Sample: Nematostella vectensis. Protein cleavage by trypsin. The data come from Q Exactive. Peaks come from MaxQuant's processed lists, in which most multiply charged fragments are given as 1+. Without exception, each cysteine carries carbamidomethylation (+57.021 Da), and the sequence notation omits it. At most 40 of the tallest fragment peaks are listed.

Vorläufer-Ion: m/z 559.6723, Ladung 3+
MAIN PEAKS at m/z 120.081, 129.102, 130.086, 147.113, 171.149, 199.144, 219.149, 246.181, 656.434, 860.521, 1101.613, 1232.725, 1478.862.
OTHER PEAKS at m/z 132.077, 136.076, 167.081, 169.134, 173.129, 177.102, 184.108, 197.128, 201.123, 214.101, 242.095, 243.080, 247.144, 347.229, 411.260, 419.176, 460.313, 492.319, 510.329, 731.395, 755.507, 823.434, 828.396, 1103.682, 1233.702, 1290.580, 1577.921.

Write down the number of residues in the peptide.
Peptide length = 15 residues.

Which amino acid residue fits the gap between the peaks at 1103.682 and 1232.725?
The peaks are 129.043 apart, matching glutamate (E) with residue mass 129.043.

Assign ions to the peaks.
120.081 → F immonium
129.102 → y1-H2O
130.086 → y1-NH3
136.076 → Y immonium
147.113 → y1
169.134 → VP-CO internal
171.149 → a2
173.129 → y3(2+)
197.128 → VP internal
199.144 → b2
201.123 → TV internal
219.149 → VF-CO internal
246.181 → y2
247.144 → VF internal
411.260 → VPLT internal
510.329 → PLTVV internal
656.434 → y6
755.507 → y7
1103.682 → y10
1232.725 → y11
1478.862 → y13
1577.921 → y14

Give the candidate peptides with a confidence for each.
- VVFVEGYKVPLTVVK (99%)

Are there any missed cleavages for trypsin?
The chain stayed uncut after K8, which makes 1.

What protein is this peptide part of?
Arginine--tRNA ligase, cytoplasmic (NEMVEDRAFT_v1g229489, A7S644), residues 291 to 305 (other genes whose proteins hold it: 1).

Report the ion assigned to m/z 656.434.
That peak, m/z 656.434, is y6: the last 6 residues (PLTVVK), charge 1+.

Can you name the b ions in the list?
b2.